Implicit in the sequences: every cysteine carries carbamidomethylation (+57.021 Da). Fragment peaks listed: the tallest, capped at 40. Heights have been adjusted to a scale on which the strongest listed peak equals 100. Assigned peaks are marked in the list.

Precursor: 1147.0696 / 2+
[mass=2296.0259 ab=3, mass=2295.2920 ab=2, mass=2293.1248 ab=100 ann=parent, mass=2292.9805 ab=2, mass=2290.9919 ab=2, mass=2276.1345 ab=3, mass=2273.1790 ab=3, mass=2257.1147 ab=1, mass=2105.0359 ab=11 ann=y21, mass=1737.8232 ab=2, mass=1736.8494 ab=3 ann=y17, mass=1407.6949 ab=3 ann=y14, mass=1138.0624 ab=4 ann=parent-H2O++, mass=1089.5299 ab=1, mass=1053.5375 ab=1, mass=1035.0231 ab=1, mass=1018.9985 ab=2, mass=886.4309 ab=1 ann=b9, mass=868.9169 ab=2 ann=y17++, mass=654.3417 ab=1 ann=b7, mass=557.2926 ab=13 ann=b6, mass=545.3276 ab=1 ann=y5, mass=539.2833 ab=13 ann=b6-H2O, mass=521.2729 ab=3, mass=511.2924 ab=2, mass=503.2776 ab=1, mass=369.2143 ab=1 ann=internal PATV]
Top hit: TSPATVPTMGTSTSTAEQIVQ(+0.98)GK (tentative)

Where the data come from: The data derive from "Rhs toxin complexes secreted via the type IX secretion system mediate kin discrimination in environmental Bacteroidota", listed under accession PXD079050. The sample was obtained from Chryseobacterium nematophagum. Digestion: trypsin. Recorded on timsTOF HT.